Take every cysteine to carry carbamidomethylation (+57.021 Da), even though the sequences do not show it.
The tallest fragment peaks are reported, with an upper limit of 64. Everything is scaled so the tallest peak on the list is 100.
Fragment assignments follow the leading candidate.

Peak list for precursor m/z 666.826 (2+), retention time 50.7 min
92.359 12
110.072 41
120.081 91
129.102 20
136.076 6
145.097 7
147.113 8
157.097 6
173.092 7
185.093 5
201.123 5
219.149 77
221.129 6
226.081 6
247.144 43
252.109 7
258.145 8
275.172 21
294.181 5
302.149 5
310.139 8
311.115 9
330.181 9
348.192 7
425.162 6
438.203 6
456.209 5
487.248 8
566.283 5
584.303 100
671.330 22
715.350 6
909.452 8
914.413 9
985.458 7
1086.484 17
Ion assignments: 147.113: y1 +K; 275.172: y2 +Q; 487.248: y4 +PD; 584.303: y5 +P; 671.330: y6 +S; 914.413: y8 +NE; 985.458: y9 +A; 247.144: b2 +VF; 348.192: b3 +T; 129.102: y1-H2O; 258.145: y2-NH3; 330.181: b3-H2O; 219.149: a2; 145.097: int TA-CO; 157.097: int SP-CO; 173.092: int TA; 185.093: int SP; 310.139: int PPD; 120.081: immonium F
Plausible peptides:
1. VFTANESPPDQK: high
Mods: none | Elemental formula: C58H89N15O21 | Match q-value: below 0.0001 | Species: Glycine max | Precursor neutral mass: 1331.637 Da

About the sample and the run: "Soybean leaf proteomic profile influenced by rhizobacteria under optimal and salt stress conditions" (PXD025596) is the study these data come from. Source organism: Glycine max. Sample details: material: leaf; setting: growth chamber, vermiculite; time: 28 days after planting. Digestion was done with trypsin. The measurements were made on Q Exactive HF.